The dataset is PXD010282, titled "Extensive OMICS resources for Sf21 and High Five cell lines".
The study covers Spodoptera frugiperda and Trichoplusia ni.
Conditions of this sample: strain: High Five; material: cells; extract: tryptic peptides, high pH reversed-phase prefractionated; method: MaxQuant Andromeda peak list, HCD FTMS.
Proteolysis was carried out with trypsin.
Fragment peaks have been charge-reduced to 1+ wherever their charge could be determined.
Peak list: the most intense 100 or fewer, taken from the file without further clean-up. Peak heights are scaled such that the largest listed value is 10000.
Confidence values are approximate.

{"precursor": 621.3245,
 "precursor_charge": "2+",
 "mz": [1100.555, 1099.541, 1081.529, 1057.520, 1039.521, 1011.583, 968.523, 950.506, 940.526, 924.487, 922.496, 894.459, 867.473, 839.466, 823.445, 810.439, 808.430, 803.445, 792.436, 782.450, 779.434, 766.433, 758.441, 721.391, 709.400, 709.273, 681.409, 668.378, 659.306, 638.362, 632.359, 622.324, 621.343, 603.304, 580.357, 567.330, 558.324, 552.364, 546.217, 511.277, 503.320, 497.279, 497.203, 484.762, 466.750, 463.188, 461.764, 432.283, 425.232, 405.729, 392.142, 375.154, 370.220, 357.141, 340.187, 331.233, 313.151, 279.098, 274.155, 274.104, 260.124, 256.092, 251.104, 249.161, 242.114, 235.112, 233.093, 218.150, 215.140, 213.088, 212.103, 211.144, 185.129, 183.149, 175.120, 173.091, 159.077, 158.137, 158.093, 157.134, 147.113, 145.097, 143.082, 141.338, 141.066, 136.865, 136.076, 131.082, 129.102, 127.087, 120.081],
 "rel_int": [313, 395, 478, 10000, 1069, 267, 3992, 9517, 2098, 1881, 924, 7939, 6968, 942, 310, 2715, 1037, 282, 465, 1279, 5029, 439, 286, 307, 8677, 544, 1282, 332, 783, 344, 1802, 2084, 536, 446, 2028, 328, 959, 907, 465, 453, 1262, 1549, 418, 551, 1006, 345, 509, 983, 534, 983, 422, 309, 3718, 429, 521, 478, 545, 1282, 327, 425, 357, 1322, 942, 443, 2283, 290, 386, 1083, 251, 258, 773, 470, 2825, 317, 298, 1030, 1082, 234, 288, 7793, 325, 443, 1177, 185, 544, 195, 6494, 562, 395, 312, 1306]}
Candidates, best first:
  ALYDFEATLAK 99%
Modified residues: none; Molecular formula: C58H88N12O18; Monoisotopic mass: 1240.6340 Da; Error: +0.4 ppm; Matched intensity: 37%; Bonds covered: 9 of 10; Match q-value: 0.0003; Measured neutral mass: 1240.634 Da; Stretches of unproven order: A1-L2
Fragment annotation:
- immonium F, 120.081
- y1-H2O, 129.102
- immonium Y, 136.076
- y1, 147.113
- a2, 157.134
- a2 M+1, 158.137
- b2, 185.129
- y2, 218.150
- y3, 331.233
- y4, 432.283
- y5, 503.320
- y6, 632.359
- y7, 779.434
- y8, 894.459
- y9-H2O, 1039.521
- y9, 1057.520